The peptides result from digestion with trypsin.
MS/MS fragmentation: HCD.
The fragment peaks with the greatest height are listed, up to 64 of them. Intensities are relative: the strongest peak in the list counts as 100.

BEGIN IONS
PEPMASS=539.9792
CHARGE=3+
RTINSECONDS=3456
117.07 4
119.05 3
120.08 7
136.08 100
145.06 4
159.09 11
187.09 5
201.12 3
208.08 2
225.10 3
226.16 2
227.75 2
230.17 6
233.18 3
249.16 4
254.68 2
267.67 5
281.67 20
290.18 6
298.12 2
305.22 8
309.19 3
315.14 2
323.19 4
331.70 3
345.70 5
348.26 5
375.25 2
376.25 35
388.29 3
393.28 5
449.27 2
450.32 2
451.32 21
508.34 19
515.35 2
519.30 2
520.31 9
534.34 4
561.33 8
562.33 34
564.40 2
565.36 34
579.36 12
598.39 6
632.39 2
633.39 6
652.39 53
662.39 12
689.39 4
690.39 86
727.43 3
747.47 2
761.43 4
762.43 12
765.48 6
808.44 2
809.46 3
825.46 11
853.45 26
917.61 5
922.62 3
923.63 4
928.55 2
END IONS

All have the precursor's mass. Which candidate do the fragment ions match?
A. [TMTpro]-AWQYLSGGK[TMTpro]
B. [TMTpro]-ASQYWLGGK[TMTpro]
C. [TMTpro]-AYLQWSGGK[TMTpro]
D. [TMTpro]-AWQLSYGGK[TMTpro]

[TMTpro]-AWQYLSGGK[TMTpro], labeled A. How many b and y ions does each candidate match? 12 for A, 6 for B, 7 for C and 9 for D.

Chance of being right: 99%
Explained peaks:
117.07: internal SG-CO
136.08: Imm-Y
145.06: internal SG
159.09: Imm-W
201.12: internal LS
226.16: y1++
254.68: y2++
305.22: whole tag
315.14: internal WQ
348.26: a1
376.25: b1
451.32: y1
508.34: y2
534.34: a2
562.33: b2
565.36: y3
652.39: y4
662.39: a3
690.39: b3
747.47: y5-H2O
765.48: y5
825.46: a4
853.45: b4
928.55: y6